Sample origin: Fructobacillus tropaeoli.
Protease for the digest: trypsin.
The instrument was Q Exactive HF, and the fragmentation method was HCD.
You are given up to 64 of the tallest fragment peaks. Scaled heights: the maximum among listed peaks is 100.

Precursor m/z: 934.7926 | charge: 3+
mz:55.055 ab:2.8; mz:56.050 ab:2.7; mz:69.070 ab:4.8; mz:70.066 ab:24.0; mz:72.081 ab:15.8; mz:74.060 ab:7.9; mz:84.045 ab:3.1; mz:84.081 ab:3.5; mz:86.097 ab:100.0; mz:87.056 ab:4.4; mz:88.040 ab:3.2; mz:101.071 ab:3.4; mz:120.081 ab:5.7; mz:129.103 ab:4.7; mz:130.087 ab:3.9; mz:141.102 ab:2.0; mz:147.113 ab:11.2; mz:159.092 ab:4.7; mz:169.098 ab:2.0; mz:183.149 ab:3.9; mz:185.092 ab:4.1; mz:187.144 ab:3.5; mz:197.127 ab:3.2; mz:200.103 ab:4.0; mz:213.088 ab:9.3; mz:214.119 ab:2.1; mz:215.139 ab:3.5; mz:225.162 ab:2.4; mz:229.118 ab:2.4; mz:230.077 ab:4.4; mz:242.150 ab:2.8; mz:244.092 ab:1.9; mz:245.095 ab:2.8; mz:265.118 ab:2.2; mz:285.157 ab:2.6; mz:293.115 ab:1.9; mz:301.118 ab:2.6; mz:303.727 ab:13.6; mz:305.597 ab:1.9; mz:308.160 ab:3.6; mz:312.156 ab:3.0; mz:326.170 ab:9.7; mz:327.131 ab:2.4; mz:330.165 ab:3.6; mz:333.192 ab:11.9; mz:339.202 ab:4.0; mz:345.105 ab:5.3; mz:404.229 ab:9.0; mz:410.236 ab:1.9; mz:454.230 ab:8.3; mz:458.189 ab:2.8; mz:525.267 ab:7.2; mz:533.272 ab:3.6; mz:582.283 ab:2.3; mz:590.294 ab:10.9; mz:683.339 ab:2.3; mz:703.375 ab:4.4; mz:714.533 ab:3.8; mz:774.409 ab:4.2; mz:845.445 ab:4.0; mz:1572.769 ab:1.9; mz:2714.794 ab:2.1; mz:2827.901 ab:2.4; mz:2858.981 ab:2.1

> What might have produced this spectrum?
DPIQAGTGFDLTIDNDANVAALGEAWK (0.99)

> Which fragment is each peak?
* 70.066 = Imm-P
* 72.081 = Imm-V
* 74.060 = y1^2
* 84.045 = Imm-E-H2O
* 84.081 = Imm-K-NH3
* 86.097 = Imm-L/I
* 87.056 = Imm-N
* 88.040 = a1
* 101.071 = Imm-Q
* 120.081 = Imm-F
* 129.103 = y1-H2O
* 130.087 = y1-NH3
* 147.113 = y1
* 159.092 = Imm-W
* 185.092 = a2
* 187.144 = int LT-CO
* 197.127 = int LT-H2O
* 200.103 = int QA
* 213.088 = b2
* 214.119 = int NV
* 215.139 = int LT
* 229.118 = int DL
* 230.077 = int DN
* 242.150 = int IQ
* 285.157 = int ANV
* 308.160 = b3-H2O
* 312.156 = int DLT-H2O
* 326.170 = b3
* 330.165 = int DLT
* 333.192 = y2
* 339.202 = int PIQ
* 345.105 = int DND
* 404.229 = y3
* 454.230 = b4
* 458.189 = int IDND
* 525.267 = b5
* 533.272 = y4
* 582.283 = b6
* 590.294 = y5
* 683.339 = b7
* 703.375 = y6
* 774.409 = y7
* 845.445 = y8